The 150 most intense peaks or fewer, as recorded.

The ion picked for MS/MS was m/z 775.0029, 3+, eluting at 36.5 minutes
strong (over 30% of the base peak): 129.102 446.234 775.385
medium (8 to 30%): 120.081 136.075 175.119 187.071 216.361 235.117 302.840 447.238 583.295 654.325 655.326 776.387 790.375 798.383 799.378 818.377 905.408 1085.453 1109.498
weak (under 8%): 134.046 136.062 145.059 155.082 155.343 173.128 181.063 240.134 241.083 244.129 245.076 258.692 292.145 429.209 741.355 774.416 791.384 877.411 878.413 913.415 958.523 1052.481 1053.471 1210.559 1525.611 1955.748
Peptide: (ac)-SGPNRTYSFGEGDDGSAHPSSR - very high, 99%
PTMs: acetylation on the N-terminus | Theoretical neutral mass: 2321.9897 Da | Mass error: -1.2 ppm | Matched intensity: 61% | Precursor neutral mass: 2321.987 Da | Stretches of unproven order: S1-G2, P3-Y7, G12-D13, P19-S21
Interpreted peaks: imm. F (120.081); imm. Y (136.075); int GS (145.059); int GP (155.082); y1 (175.119); b2 (187.071); int HP (235.117); y4-NH3 (429.209); y4 (446.234); y4 isotope (447.238); y5 (583.295); y6 (654.325); y6 isotope (655.326); y7 (741.355); y8 (798.383); b7 (818.377); a8 (877.411); a8 isotope (878.413); b8 (905.408); y9 (913.415); b9 (1052.481); y11 (1085.453); b10 (1109.498); b14 (1525.611)

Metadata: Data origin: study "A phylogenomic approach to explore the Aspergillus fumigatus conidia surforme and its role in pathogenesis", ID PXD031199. Sample details: material: conidial surface peptides (trypsin shaving); medium: potato dextrose agar. The enzyme used for digestion was trypsin. Mass spectrometer: Q Exactive HF.